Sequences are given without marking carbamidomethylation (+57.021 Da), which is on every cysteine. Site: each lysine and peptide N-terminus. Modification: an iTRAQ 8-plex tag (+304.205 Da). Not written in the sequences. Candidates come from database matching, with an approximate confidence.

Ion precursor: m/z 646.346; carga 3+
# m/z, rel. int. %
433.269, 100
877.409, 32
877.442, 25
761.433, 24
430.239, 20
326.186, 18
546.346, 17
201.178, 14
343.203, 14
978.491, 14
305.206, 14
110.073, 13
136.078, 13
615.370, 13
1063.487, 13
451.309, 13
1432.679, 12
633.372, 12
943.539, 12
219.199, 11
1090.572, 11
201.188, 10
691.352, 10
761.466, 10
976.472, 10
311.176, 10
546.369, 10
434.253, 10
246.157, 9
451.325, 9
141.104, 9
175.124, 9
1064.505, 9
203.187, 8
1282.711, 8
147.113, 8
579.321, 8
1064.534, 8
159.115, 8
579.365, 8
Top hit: QISQLSVGENFSPAR
Assignment confidence: firm
Modifications: only the fixed ones; Molecular formula: C77[13C]7H137N24[15N]O27; Theoretical neutral mass: 1936.0321 Da; Intensity explained: 52%; Precursor neutral mass: 1936.016 Da; Order not fixed by the main ion series: G8-E9, N10-F11, A14-R15
Peak annotations:
y2: 246.157
y3: 343.203
y4: 430.239
y6: 691.352
y8: 877.409
y9: 976.472
y10: 1063.487
b1: 433.269
b2: 546.346
b3: 633.372
b4: 761.433
y3-NH3: 326.186
b3-H2O: 615.370
b6-H2O: 943.539

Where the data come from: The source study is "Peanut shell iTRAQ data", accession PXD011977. Taxonomy: Arachis hypogaea. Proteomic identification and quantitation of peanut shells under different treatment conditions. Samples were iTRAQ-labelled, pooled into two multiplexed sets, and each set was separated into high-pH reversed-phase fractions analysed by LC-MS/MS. Sample details: run type: fraction series; material: shell; extract: high-pH reversed-phase peptide fraction; itraq channels: mixed treatment conditions. Digestion was done with trypsin. MS used: TripleTOF 5600.